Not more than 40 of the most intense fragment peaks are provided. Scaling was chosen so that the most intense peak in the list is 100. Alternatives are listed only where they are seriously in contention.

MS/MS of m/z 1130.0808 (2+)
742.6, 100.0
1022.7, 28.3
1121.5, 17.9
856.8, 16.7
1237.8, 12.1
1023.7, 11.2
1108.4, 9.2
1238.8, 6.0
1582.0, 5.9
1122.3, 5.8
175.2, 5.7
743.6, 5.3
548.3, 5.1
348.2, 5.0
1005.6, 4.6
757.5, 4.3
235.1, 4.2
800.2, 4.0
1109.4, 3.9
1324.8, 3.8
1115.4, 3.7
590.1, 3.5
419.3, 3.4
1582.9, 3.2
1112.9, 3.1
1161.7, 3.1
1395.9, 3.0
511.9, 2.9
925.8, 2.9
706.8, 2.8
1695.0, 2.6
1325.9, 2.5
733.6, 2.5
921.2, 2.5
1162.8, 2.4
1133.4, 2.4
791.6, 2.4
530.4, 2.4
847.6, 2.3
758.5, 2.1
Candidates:
#1 SFLAEIDAAYRPPAPTAQNAR (99%)
PTMs: none
Monoisotopic mass: 2258.1444 Da
Precursor error: +1.2 ppm
Cleavages seen: 10 of 20
Protein: NADH:ubiquinone reductase (non-electrogenic) (TGME49_288830, S8EWS1)
Taxon: Toxoplasma gondii
Observed mass: 2258.147 Da
Fragment annotation: 175.2 y1, 757.5 y7, 1022.7 y10, 511.9 y10(2+), 590.1 y11(2+), 742.6 y14(2+), 800.2 y15(2+), 856.8 y16(2+), 921.2 y17(2+), 235.1 b2, 348.2 b3, 419.3 b4, 548.3 b5, 1237.8 b11, 1005.6 y10-NH3, 1161.7 y11-NH3, 1324.8 y12-NH3, 1395.9 y13-NH3, 733.6 y14-H2O(2+), 1695.0 y16-NH3, 530.4 b5-H2O, 1023.7 y10 M+1, 1162.8 y11-NH3 M+1, 1238.8 b11 M+1, 1325.9 y12-NH3 M+1

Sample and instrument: The sample is from Toxoplasma gondii. Digest: trypsin. MS used: Orbitrap Eclipse. Fragment m/z values are accurate only to about 0.5.